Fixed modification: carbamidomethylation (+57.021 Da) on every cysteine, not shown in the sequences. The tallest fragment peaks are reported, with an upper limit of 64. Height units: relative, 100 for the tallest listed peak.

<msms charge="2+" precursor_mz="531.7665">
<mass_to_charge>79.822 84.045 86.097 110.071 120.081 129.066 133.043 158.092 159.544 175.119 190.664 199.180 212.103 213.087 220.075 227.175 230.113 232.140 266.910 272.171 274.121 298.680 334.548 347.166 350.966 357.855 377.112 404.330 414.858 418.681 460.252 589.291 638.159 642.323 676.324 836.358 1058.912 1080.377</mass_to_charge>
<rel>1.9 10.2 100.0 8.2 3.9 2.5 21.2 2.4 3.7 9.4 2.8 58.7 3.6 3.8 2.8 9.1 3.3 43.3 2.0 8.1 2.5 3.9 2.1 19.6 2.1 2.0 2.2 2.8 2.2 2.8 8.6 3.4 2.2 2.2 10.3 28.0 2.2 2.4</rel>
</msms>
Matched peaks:
175.119 → y1+
232.140 → y2+
347.166 → y3+
460.252 → y4+
589.291 → y5+
676.324 → y6+
836.358 → y7+
418.681 → y7++
227.175 → b2+
158.092 → y1-NH3+
199.180 → a2+
274.121 → IC internal
377.112 → CSE internal
84.045 → imm. E-H2O
86.097 → imm. L/I
133.043 → imm. C(cam)
Peptide call: LICSELN(+0.98)GR
Match probability: 99%
Modifications: deamidation on N7
Chemical formula: C43H75N13O16S
Mass error: +0.8 ppm
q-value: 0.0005
Protein match: Calsyntenin-1 (CLSTN1, O94985)
Residues: 792-800

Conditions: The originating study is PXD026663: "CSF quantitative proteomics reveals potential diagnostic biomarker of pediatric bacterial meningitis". Sample: Homo sapiens. CSF 50 ul, RapigestSF denaturation, DTT reduction, IAM alkylation, overnight trypsin digestion, desalting; nanoLC (EASY-nLC 1000) Q Exactive Plus, 120 min gradient, DDA HCD. Sample details: material: cerebrospinal fluid. Cleavage enzyme: trypsin. Fragment m/z values are singly charged equivalents where a charge could be assigned, and as recorded otherwise.